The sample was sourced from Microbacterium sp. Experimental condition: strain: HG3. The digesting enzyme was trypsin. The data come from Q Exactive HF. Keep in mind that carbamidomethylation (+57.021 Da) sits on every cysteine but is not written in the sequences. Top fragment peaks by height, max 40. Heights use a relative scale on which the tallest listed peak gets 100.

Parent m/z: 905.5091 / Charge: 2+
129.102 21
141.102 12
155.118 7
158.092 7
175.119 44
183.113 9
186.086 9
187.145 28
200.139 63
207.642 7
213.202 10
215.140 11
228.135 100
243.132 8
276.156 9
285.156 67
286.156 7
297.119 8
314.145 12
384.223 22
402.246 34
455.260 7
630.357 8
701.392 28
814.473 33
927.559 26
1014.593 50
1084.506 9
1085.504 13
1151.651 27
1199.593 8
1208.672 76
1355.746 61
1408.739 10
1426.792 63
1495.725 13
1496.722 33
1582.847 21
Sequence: NIGVAFGHSLLALDNLR
Probability: 0.90
Could also be: n/a
Mods: none
Calculated mass: 1808.9897 Da
Intensity explained: 76%
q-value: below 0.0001
Observed mass: 1809.004 Da
Residues the ladder does not order: N1-I2, L13-D14, N15-L16
Peak assignments: y1-NH3+ at 158.092 | y1+ at 175.119 | a2+ at 200.139 | b2+ at 228.135 | b3+ at 285.156 | b4+ at 384.223 | y3+ at 402.246 | b5+ at 455.260 | y5+ at 630.357 | y6+ at 701.392 | y7+ at 814.473 | y8+ at 927.559 | y9+ at 1014.593 | y10+ at 1151.651 | y11+ at 1208.672 | y12+ at 1355.746 | b14+ at 1408.739 | y13+ at 1426.792 | y15+ at 1582.847